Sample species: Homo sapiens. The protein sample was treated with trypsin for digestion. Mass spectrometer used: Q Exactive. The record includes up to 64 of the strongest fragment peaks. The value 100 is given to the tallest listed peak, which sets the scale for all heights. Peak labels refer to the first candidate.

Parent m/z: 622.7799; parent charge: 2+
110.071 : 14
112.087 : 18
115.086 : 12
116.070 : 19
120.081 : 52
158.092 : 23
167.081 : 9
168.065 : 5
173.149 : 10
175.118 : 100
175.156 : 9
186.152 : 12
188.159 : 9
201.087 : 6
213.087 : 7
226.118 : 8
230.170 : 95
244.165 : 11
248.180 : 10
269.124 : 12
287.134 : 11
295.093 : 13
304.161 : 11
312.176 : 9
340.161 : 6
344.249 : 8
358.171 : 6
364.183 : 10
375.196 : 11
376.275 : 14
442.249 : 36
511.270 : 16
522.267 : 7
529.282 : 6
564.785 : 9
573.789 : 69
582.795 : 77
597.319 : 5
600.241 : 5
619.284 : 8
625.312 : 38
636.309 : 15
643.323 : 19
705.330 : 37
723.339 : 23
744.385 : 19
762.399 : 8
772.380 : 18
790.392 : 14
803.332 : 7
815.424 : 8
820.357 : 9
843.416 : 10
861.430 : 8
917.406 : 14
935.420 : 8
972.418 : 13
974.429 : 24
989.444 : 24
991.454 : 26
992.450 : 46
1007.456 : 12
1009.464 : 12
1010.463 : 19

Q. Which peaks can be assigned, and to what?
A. 175.118 -> y(1) +R, 304.161 -> y(2) +E, 375.196 -> y(3) +A, 522.267 -> y(4) +F, 636.309 -> y(5) +N, 442.249 -> b(2) +(+229.16)-PD, 158.092 -> y(1)-NH3, 287.134 -> y(2)-NH3, 358.171 -> y(3)-NH3, 619.284 -> y(5)-NH3, 705.330 -> y(6)-H3PO4, 820.357 -> y(7)-H3PO4, 511.270 -> b(3)-H3PO4, 625.312 -> b(4)-H3PO4, 772.380 -> b(5)-H3PO4, 843.416 -> b(6)-H3PO4, 573.789 -> precursor-H3PO4^2, 112.087 -> imm(R-NH3), 120.081 -> imm(F), 230.170 -> cleaved tag

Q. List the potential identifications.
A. (+229.16)-PDS(+79.97)NFAER
Probability: 99%
Competing matches: -